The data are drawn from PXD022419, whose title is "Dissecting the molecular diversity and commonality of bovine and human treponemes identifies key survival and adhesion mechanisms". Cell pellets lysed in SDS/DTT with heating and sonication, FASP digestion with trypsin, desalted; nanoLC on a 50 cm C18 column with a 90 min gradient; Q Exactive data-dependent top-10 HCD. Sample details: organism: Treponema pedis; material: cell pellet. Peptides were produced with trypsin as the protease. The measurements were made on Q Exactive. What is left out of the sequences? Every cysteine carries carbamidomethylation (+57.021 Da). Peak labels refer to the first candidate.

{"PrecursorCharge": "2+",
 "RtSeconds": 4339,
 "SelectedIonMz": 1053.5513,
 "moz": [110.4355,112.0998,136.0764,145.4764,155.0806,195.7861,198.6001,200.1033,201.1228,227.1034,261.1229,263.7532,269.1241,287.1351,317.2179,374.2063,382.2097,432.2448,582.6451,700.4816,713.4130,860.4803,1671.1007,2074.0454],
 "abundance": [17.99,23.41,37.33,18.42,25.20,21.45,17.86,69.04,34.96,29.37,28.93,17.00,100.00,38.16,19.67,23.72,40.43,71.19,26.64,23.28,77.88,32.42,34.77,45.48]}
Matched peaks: 317.2179 [y3], 432.2448 [y4], 713.4130 [y7], 860.4803 [y8], 200.1033 [b2], 287.1351 [b3], 269.1241 [b3-H2O], 382.2097 [b4-H2O], 201.1228 [internal SL], 227.1034 [internal PE]
Sequence: AQSLLPETQFMFPAIN(+0.98)GIK
How sure: strong, 90%
Calculated monoisotopic mass: 2105.0867 Da; Mass error: +0.6 ppm; Share of listed intensity explained: 59%; Backbone bonds with an ion: 6 of 18; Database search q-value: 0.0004; Neutral mass: 2105.088 Da; Order taken from the database: A1-Q2, L4-M11, P13-I15, G17-K19